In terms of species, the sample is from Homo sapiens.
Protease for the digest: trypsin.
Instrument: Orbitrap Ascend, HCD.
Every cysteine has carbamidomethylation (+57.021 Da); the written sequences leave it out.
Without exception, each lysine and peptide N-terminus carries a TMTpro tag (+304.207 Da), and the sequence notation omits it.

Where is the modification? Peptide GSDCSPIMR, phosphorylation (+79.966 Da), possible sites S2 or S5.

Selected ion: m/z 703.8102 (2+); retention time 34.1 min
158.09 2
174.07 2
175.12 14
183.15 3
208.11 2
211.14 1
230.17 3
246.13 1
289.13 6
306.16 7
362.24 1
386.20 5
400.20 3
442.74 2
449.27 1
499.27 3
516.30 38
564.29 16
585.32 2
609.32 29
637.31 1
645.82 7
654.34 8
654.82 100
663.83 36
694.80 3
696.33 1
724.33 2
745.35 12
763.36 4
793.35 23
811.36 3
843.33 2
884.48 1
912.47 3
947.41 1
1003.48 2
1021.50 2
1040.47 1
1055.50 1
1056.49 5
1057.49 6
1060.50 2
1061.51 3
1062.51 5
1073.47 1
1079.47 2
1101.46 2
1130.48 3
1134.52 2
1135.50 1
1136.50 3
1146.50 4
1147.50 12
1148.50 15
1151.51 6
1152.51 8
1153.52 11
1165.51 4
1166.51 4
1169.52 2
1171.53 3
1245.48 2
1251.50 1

site: S5 | peptide: GSDCS[Phospho]PIMR. For b2 at 449.27, b3 at 564.29 and b4 at 724.33, S5 gives a match and placement on S2 gives none.

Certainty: almost certain
Fragment ions:
158.09 → y1-NH3
175.12 → y1
183.15 → internal PI-CO
211.14 → internal PI
289.13 → y2-NH3
306.16 → y2
362.24 → b1
449.27 → b2
499.27 → y4-NH3
516.30 → y4
564.29 → b3
585.32 → y5-H3PO4
654.82 → parent-H3PO4++
694.80 → parent-H2O++
696.33 → a4
724.33 → b4
745.35 → y6-H3PO4
793.35 → b5-H3PO4
947.41 → y8-H3PO4
1003.48 → b7-H3PO4
1073.47 → a7
1101.46 → b7
1134.52 → b8-H3PO4